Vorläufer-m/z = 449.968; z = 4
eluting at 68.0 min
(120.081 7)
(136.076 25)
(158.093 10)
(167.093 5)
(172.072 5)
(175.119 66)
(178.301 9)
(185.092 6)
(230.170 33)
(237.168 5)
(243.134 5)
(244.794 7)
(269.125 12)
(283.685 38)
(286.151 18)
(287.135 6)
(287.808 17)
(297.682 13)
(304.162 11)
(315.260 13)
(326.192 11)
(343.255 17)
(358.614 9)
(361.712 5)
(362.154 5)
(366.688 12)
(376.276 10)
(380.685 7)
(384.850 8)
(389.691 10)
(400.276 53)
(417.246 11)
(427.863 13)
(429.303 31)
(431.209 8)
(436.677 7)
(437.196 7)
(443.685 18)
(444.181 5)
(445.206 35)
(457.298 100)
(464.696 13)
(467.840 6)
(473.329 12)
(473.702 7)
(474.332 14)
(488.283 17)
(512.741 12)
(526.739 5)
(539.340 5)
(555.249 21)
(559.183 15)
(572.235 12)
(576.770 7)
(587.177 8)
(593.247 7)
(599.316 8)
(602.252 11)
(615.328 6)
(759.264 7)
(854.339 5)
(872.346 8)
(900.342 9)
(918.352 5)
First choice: [TMT6plex]-IGGHGAEYGAEALER plus a calcium ion in place of two protons (+37.947 Da), site not determined (prob. 90%)
Peak assignments: [(136.076, "imm. Y"), (158.093, "y1-NH3"), (175.119, "y1"), (230.170, "whole tag"), (243.134, "int LE"), (286.151, "y2-H2O"), (287.135, "y2-NH3"), (297.682, "b4^2"), (304.162, "y2"), (315.260, "a1"), (326.192, "b5^2"), (343.255, "b1"), (361.712, "b6^2"), (400.276, "b2"), (417.246, "y3"), (429.303, "a3"), (445.206, "b7^2"), (457.298, "b3"), (488.283, "y4"), (526.739, "b8^2"), (555.249, "b9^2"), (593.247, "y11-H2O^2"), (599.316, "y5-H2O"), (602.252, "y11^2")]

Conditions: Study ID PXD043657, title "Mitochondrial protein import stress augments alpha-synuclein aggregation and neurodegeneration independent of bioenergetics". Organism: Mus musculus. Conditions of this sample: material: spinal cord, Triton X-100 insoluble fraction; extract: 0.5% Triton X-100 insoluble fraction. Digestion protease: trypsin. Instrument of acquisition: Orbitrap Fusion Lumos.